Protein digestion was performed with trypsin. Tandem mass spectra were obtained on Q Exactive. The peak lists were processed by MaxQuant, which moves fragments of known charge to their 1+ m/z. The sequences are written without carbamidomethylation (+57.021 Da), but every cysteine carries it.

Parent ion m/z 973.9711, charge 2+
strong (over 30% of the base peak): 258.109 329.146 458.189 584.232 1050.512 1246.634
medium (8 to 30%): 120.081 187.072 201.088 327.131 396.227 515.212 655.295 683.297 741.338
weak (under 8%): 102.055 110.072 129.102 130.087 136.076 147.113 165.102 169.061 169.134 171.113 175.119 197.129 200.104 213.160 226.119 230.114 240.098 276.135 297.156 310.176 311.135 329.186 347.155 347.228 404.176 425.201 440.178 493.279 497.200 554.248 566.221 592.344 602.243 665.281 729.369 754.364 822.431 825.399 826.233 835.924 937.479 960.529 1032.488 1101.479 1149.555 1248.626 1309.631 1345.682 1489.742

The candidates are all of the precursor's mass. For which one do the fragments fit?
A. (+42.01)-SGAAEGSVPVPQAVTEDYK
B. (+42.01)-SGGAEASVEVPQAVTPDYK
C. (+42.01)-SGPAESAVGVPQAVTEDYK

A, (+42.01)-SGAAEGSVPVPQAVTEDYK. b and y ions matched to peaks: 16 for A, 8 for B and 10 for C.

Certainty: confident
Peaks accounted for: 102.055 -> a1, 129.102 -> y1-H2O, 130.087 -> y1-NH3, 136.076 -> immonium Y, 147.113 -> y1, 169.061 -> b2-H2O, 169.134 -> int. VP-CO, 171.113 -> int. AV, 187.072 -> b2, 197.129 -> int. VP, 200.104 -> int. QA, 201.088 -> int. AE, 226.119 -> int. PQ, 230.114 -> a3, 240.098 -> b3-H2O, 258.109 -> b3, 297.156 -> int. PQA, 310.176 -> y2, 311.135 -> b4-H2O, 329.146 -> b4, 396.227 -> int. VPQA, 425.201 -> y3, 440.178 -> b5-H2O, 458.189 -> b5, 493.279 -> int. PVPQA, 497.200 -> b6-H2O, 515.212 -> b6, 554.248 -> y4, 584.232 -> b7-H2O, 592.344 -> int. PVPQAV, 602.243 -> b7, 655.295 -> y5, 683.297 -> b8-H2O, 754.364 -> y6, 825.399 -> y7, 1050.512 -> y9, 1246.634 -> y11, 1489.742 -> y14